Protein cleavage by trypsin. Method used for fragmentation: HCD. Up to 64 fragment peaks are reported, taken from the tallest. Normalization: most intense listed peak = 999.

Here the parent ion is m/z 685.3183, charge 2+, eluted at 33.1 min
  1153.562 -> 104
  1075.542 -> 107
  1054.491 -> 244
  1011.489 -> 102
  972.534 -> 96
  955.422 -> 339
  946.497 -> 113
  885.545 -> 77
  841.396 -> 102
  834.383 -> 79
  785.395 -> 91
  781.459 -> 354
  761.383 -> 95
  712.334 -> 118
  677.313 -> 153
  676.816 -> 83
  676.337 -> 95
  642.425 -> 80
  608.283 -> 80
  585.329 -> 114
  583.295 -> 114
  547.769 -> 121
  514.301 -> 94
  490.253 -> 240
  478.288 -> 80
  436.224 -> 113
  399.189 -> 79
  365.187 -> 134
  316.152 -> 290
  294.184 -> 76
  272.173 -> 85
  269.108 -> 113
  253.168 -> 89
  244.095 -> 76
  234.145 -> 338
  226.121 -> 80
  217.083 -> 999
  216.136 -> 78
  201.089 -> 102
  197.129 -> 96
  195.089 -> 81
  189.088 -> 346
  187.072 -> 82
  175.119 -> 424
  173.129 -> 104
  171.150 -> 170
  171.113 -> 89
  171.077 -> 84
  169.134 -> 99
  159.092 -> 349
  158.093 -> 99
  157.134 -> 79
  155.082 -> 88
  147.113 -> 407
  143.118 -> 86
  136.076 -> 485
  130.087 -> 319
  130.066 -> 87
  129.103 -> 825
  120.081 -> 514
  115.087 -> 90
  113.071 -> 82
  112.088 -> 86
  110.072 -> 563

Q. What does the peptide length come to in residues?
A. Number of residues: 12.

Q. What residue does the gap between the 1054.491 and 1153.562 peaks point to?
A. Gap: 99.071 | Match: valine (V) | Residue mass: 99.068

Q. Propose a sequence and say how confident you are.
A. SEVVNEEFAMSK
Confidence: near certain
Close rivals: nothing close

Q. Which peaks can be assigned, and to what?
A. [(120.08, "Imm-F"), (129.10, "y1-H2O"), (130.09, "y1-NH3"), (147.11, "y1"), (189.09, "a2"), (216.14, "y2-H2O"), (217.08, "b2"), (234.15, "y2"), (316.15, "b3"), (365.19, "y3"), (436.22, "y4"), (583.30, "y5"), (712.33, "y6"), (955.42, "y8"), (1054.49, "y9"), (1153.56, "y10")]

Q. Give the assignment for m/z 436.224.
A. The ion y4 accounts for m/z 436.224: the last 4 residues (AMSK), charge 1+.

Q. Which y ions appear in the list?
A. y1, y2, y3, y4, y5, y6, y8, y9 and y10.